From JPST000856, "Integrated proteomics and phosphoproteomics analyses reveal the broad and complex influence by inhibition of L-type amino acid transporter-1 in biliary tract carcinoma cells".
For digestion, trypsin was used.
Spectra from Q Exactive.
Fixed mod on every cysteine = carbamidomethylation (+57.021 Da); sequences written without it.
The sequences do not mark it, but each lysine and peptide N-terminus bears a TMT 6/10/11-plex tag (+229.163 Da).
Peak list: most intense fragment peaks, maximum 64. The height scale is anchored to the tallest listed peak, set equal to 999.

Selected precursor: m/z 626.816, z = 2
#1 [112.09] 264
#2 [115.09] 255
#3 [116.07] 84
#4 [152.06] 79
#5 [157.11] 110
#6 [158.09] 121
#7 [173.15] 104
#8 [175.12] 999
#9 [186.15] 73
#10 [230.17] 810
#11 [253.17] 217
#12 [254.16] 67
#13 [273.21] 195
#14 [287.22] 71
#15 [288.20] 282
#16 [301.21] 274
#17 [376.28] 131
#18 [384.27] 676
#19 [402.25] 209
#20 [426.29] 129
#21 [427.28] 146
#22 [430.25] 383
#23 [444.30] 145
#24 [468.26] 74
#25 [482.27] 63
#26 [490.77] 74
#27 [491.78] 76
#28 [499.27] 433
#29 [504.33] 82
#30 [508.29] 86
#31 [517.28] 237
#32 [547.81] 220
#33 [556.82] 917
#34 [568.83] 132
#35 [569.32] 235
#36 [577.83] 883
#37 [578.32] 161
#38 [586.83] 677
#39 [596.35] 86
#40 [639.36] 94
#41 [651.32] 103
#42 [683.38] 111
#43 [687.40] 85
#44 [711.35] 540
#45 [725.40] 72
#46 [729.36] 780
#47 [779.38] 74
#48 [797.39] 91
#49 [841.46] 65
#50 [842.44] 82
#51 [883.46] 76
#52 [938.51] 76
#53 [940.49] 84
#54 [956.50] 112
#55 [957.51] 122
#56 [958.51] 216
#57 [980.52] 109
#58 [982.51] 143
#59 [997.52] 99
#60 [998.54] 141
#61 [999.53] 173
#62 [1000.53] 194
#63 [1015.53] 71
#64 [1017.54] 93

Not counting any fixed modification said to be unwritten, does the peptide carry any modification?
Yes. On the peptide: phosphorylation on S3.

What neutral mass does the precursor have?
It is 1251.617 Da, since (m/z − 1.00728) × 2 gives that value.

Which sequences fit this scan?
AES[+79.9663]PDLRR [98%]

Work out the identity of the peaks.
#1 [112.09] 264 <R-17 immonium>
#2 [115.09] 255 <?>
#3 [116.07] 84 <?>
#4 [152.06] 79 <?>
#5 [157.11] 110 <y1-18>
#6 [158.09] 121 <y1-17>
#7 [173.15] 104 <?>
#8 [175.12] 999 <y1>
#9 [186.15] 73 <?>
#10 [230.17] 810 <whole tag>
#11 [253.17] 217 <?>
#12 [254.16] 67 <?>
#13 [273.21] 195 <a1>
#14 [287.22] 71 <?>
#15 [288.20] 282 <?>
#16 [301.21] 274 <b1>
#17 [376.28] 131 <?>
#18 [384.27] 676 <?>
#19 [402.25] 209 <a2>
#20 [426.29] 129 <y3-18>
#21 [427.28] 146 <y3-17>
#22 [430.25] 383 <b2>
#23 [444.30] 145 <y3>
#24 [468.26] 74 <?>
#25 [482.27] 63 <int PDLR>
#26 [490.77] 74 <b7-98^2+>
#27 [491.78] 76 <?>
#28 [499.27] 433 <b3-98>
#29 [504.33] 82 <?>
#30 [508.29] 86 <?>
#31 [517.28] 237 <?>
#32 [547.81] 220 <?>
#33 [556.82] 917 <?>
#34 [568.83] 132 <?>
#35 [569.32] 235 <?>
#36 [577.83] 883 <p-98^2+>
#37 [578.32] 161 <?>
#38 [586.83] 677 <?>
#39 [596.35] 86 <?>
#40 [639.36] 94 <y5-17>
#41 [651.32] 103 <?>
#42 [683.38] 111 <?>
#43 [687.40] 85 <?>
#44 [711.35] 540 <b5-98>
#45 [725.40] 72 <y6-98>
#46 [729.36] 780 <?>
#47 [779.38] 74 <?>
#48 [797.39] 91 <?>
#49 [841.46] 65 <?>
#50 [842.44] 82 <?>
#51 [883.46] 76 <?>
#52 [938.51] 76 <?>
#53 [940.49] 84 <?>
#54 [956.50] 112 <?>
#55 [957.51] 122 <?>
#56 [958.51] 216 <?>
#57 [980.52] 109 <?>
#58 [982.51] 143 <?>
#59 [997.52] 99 <?>
#60 [998.54] 141 <?>
#61 [999.53] 173 <?>
#62 [1000.53] 194 <?>
#63 [1015.53] 71 <?>
#64 [1017.54] 93 <?>

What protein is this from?
Pre-mRNA 3'-end-processing factor FIP1 (FIP1L1, Q6UN15), residues 302 to 309.

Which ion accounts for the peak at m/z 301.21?
Peak at m/z 301.21, assigned b1: the first residue (A), charge 1+.

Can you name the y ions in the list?
y1 and y3.

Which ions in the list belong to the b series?
b1 and b2.